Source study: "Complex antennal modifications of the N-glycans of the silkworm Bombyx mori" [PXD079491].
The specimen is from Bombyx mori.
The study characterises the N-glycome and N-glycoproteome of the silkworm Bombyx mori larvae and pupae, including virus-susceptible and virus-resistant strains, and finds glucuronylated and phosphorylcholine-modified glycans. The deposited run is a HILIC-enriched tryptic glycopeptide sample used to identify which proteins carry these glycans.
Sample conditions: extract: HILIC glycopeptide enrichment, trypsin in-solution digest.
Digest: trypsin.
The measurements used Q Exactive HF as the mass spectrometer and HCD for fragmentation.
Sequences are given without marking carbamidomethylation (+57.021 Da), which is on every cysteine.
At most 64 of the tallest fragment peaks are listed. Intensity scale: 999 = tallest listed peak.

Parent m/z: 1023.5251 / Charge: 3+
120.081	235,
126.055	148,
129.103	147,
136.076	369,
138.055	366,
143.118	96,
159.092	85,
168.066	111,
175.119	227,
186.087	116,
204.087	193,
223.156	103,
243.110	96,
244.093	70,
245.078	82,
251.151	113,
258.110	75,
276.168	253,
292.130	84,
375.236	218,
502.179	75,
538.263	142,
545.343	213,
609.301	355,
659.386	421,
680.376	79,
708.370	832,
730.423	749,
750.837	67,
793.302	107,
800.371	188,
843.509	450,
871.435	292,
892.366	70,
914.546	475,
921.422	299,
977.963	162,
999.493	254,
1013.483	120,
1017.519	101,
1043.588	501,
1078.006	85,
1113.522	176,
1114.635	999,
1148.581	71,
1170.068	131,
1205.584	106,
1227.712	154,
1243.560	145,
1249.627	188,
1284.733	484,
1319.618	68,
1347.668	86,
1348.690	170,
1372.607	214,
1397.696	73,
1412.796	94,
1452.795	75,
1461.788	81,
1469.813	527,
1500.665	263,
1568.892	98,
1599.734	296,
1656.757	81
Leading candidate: HIDTAAVYQDEEQVGQGIAEAIANGLVTR
Reliability: 99%
Theoretical neutral mass: 3067.5211 Da | Error: +10.6 ppm | Matched intensity: 84% | Bonds covered: 23 of 28 | Precursor neutral mass: 3067.553 Da
Peak annotations:
120.081	235 <?>,
126.055	148 <?>,
129.103	147 <?>,
136.076	369 <immonium Y>,
138.055	366 <?>,
143.118	96 <?>,
159.092	85 <?>,
168.066	111 <?>,
175.119	227 <y1>,
186.087	116 <int GQ>,
204.087	193 <?>,
223.156	103 <a2>,
243.110	96 <int GQG>,
244.093	70 <int QD>,
245.078	82 <int DE>,
251.151	113 <b2>,
258.110	75 <int EQ>,
276.168	253 <y2>,
292.130	84 <int YQ>,
375.236	218 <y3>,
502.179	75 <int QDEE>,
538.263	142 <b5>,
545.343	213 <y5>,
609.301	355 <b6>,
659.386	421 <y6>,
680.376	79 <a7>,
708.370	832 <b7>,
730.423	749 <y7>,
750.837	67 <b13(2+)>,
793.302	107 <?>,
800.371	188 <b14(2+)>,
843.509	450 <y8>,
871.435	292 <b8>,
892.366	70 <?>,
914.546	475 <y9>,
921.422	299 <b17(2+)>,
977.963	162 <b18(2+)>,
999.493	254 <b9>,
1013.483	120 <b19(2+)>,
1017.519	101 <parent-H2O(3+)>,
1043.588	501 <y10>,
1078.006	85 <b20(2+)>,
1113.522	176 <b21(2+)>,
1114.635	999 <y11>,
1148.581	71 <?>,
1170.068	131 <b22(2+)>,
1205.584	106 <b23(2+)>,
1227.712	154 <y12>,
1243.560	145 <b11>,
1249.627	188 <?>,
1284.733	484 <y13>,
1319.618	68 <?>,
1347.668	86 <b26(2+)>,
1348.690	170 <?>,
1372.607	214 <b12>,
1397.696	73 <?>,
1412.796	94 <y14>,
1452.795	75 <y15-NH3>,
1461.788	81 <?>,
1469.813	527 <y15>,
1500.665	263 <b13>,
1568.892	98 <y16>,
1599.734	296 <b14>,
1656.757	81 <b15>